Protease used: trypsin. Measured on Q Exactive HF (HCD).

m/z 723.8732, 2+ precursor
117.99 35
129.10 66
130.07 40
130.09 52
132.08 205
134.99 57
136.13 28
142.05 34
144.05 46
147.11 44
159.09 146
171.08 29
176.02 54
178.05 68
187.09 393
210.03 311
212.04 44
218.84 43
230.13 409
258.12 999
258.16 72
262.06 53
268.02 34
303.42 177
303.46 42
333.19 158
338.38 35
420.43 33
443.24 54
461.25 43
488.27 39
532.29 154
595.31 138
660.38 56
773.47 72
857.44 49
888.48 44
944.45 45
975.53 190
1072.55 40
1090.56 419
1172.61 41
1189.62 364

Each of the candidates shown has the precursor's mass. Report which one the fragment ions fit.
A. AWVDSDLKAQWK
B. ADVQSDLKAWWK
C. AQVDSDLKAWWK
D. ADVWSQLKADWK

Best fit: A

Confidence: confident
Fragment matches: b2 258.12 | y9 1090.56 | a2 230.13 | y10 1189.62 | y8 975.53 | y2 333.19 | y4 532.29 | Imm-W 159.09 | y10²⁺ 595.31 | y6 773.47 | y1-H2O 129.10 | y5 660.38 | y3-H2O 443.24 | y1-NH3 130.09 | y7 888.48 | y1 147.11 | y3 461.25 | y10-NH3 1172.61 | y9-H2O 1072.55 | y8²⁺ 488.27